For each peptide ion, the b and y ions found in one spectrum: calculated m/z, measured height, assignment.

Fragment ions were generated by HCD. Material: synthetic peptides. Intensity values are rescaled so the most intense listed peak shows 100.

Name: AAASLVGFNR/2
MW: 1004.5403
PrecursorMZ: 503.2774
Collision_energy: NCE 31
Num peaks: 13
143.081 39 b2
175.119 21 y1
214.119 16 b3
289.162 3 y2
301.151 12 b4
414.235 8 b5
436.230 8 y3
493.252 98 y4
592.320 100 y5
705.404 35 y6
792.436 53 y7
863.473 38 y8
934.510 4 y9

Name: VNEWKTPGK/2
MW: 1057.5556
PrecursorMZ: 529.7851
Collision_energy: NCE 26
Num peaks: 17
147.113 9 y1
204.134 7 y2
214.119 52 b2
301.187 59 y3
343.161 35 b3
358.708 1 y6²⁺
402.235 36 y4
423.229 12 y7²⁺
428.222 2 b7²⁺
480.251 100 y8²⁺
657.336 5 b5
716.409 57 y6
758.383 22 b6
845.452 67 y7
855.436 3 b7
912.457 5 b8
959.495 18 y8

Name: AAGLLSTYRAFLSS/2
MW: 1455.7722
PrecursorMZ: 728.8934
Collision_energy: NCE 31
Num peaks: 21
106.050 4 y1
143.081 11 b2
193.082 22 y2
200.103 47 b3
306.166 4 y3
313.187 49 b4
426.271 12 b5
502.780 5 b10²⁺
513.303 3 b6
576.314 2 b11²⁺
680.373 10 y6
843.436 16 y7
933.515 6 b9
944.484 27 y8
1004.552 11 b10
1031.516 100 y9
1144.600 65 y10
1151.621 21 b11
1257.684 2 y11
1264.705 14 b12
1314.705 9 y12

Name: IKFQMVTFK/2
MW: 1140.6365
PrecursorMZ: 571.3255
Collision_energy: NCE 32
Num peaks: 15
147.113 26 y1
242.186 22 b2
294.181 17 y2
389.255 10 b3
395.229 28 y3
450.736 2 y7²⁺
494.297 10 y4
514.784 69 y8²⁺
625.338 18 y5
648.354 2 b5
747.422 3 b6
753.396 17 y6
848.470 3 b7
900.465 100 y7
1028.560 9 y8

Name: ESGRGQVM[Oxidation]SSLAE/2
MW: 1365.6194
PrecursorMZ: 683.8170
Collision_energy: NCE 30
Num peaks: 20
148.060 44 y1
217.082 3 b2
219.098 100 y2
332.182 10 y3
430.204 4 b4
431.198 19 b8²⁺
474.714 12 b9²⁺
506.246 4 y5
518.230 25 b10²⁺
574.772 8 b11²⁺
610.290 10 b12²⁺
615.284 11 b6
653.281 7 y6
714.353 23 b7
861.388 19 b8
948.420 8 b9
1035.452 29 b10
1148.536 30 b11
1150.552 5 y11
1219.574 4 b12

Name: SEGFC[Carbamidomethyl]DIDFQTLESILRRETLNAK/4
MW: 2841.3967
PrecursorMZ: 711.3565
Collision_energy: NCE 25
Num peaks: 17
217.082 32 b2
274.103 10 b3
421.172 4 b4
640.362 2 y16³⁺
678.704 6 y17³⁺
716.399 8 y18³⁺
754.741 23 y19³⁺
808.085 71 y20³⁺
822.476 4 y14²⁺
857.107 13 y21³⁺
876.115 100 y22³⁺
886.505 3 y15²⁺
960.039 8 y16²⁺
1017.553 11 y17²⁺
1074.095 4 y18²⁺
1131.608 8 y19²⁺
1211.623 6 y20²⁺